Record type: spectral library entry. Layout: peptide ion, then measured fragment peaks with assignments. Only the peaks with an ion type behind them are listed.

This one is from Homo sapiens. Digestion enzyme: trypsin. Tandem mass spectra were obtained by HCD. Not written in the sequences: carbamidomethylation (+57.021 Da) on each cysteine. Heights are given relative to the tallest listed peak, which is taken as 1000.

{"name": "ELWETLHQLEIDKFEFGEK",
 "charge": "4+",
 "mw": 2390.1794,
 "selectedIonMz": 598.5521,
 "peakList": [[102.0552, 112, "a1"], [110.0714, 131, "Imm-H"], [120.0808, 119, "Imm-F"], [129.1022, 288, "y1-H2O"], [130.0862, 93, "y1-NH3"], [147.1126, 134, "y1"], [159.0915, 1000, "Imm-W"], [215.1387, 448, "a2"], [225.1230, 86, "b2-H2O"], [243.1336, 69, "b2"], [244.1282, 44, "int(DK)"], [251.1498, 33, "int(LH)"], [266.1243, 49, "int(HQ)"], [288.1339, 39, "int(WE-CO)"], [316.1286, 83, "int(WE)"], [333.1763, 53, "y3"], [352.1974, 37, "int(TLH)"], [411.2022, 88, "b3-H2O"], [442.7287, 77, "y7^2"], [480.2449, 109, "y4"], [500.2419, 37, "y8^2"], [540.6063, 115, "y13^3"], [556.7841, 57, "y9^2"], [578.3016, 36, "y14^3"], [609.2886, 72, "y5"], [611.9835, 84, "y15^3"], [654.9976, 86, "y16^3"], [677.8478, 44, "y11^2"], [717.0244, 44, "y17^3"], [732.8708, 28, "y12-H2O^2"], [733.3663, 63, "y12-NH3^2"], [741.8762, 47, "y12^2"], [756.3549, 138, "y6"], [810.4057, 119, "y13^2"], [884.4495, 40, "y7"], [917.4716, 54, "y15^2"], [981.9929, 28, "y16^2"], [999.4771, 65, "y8"], [1112.5613, 25, "y9"]]}
Estimated confidence: almost certain, 99%

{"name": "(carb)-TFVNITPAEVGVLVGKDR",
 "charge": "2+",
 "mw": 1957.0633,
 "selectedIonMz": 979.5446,
 "peakList": [[120.0807, 185, "Imm-F"], [169.0973, 20, "int(PA)"], [175.1190, 70, "y1"], [200.1394, 40, "int(NI-CO)"], [214.1187, 63, "int(VN)"], [215.1391, 20, "int(IT)"], [219.1492, 32, "int(FV-CO)"], [228.1342, 43, "int(NI)"], [247.1441, 31, "int(FV)"], [274.1187, 684, "b2-H2O"], [290.1462, 18, "y2"], [292.1292, 224, "b2"], [298.1398, 47, "int(PAE)"], [311.1713, 17, "int(NIT-H2O)"], [327.2027, 23, "int(VNI)"], [329.1819, 73, "int(NIT)"], [361.1870, 143, "int(FVN)"], [363.2028, 93, "a3"], [391.1975, 405, "b3"], [397.2080, 26, "int(PAEV)"], [399.1863, 17, "int(TPAE)"], [428.2500, 30, "int(VNIT)"], [454.2291, 18, "int(PAEVG)"], [458.2357, 17, "y4-NH3"], [475.2618, 97, "y4"], [505.2403, 153, "b4"], [553.2983, 29, "int(PAEVGV)"], [574.3317, 46, "y5"], [618.3244, 104, "b5"], [620.3563, 59, "y12^2"], [670.8802, 26, "y13^2"], [687.4147, 69, "y6"], [702.3456, 27, "b6-NH3"], [719.3719, 24, "b6"], [786.4829, 19, "y7"], [843.5048, 126, "y8"], [942.5729, 132, "y9"], [1071.6158, 59, "y10"], [1142.6527, 61, "y11"], [1221.6970, 21, "y12-H2O"], [1222.6841, 49, "y12-NH3"], [1239.7052, 1000, "y12"], [1322.7384, 28, "y13-H2O"], [1323.7318, 28, "y13-NH3"], [1340.7529, 484, "y13"], [1453.8372, 129, "y14"], [1550.8574, 31, "y15-NH3"], [1567.8801, 202, "y15"], [1666.9447, 18, "y16"]]}
Estimated confidence: almost certain, 99%

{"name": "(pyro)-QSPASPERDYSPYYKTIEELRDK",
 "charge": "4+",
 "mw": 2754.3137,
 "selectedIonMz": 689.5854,
 "peakList": [[129.1024, 387, "y1-H2O"], [136.0757, 319, "Imm-Y"], [141.1024, 135, "int(PA-CO)"], [147.1133, 62, "y1"], [169.0973, 154, "int(PA)"], [171.0765, 91, "a2"], [199.0709, 63, "b2"], [233.1284, 88, "int(PY-CO)"], [238.1189, 112, "int(SPA-H2O)"], [256.1292, 234, "int(SPA)"], [261.1235, 88, "int(PY)"], [278.1136, 182, "b3-H2O"], [292.1659, 76, "int(YK)"], [296.1242, 427, "b3"], [339.1669, 64, "a4"], [367.1611, 265, "b4"], [426.1978, 108, "a5"], [436.1821, 74, "b5-H2O"], [454.1930, 175, "b5"], [518.9440, 233, "y12^3"], [531.3246, 117, "y4"], [566.3219, 80, "y9^2"], [640.0707, 579, "y21^4"], [640.3206, 883, "y21^4 M+1"], [640.5706, 719, "y21^4 M+2"], [647.8521, 129, "y10^2"], [660.3679, 101, "y5"], [729.3824, 69, "y11^2"], [729.8875, 96, "y11^2 M+1"], [748.3271, 150, "int(PERDYS)"], [768.0516, 1000, "y18^3"], [777.9127, 525, "y12^2"], [789.4125, 285, "y6"], [797.0627, 527, "y19^3"], [820.7415, 294, "y20^3"], [853.0887, 132, "y21^3"], [902.4965, 189, "y7"], [951.4158, 150, "b9"], [1003.5467, 363, "y8"], [1114.4680, 86, "b10"], [1131.6437, 85, "y9"], [1201.5145, 114, "b11"]]}
Estimated confidence: almost certain, 99%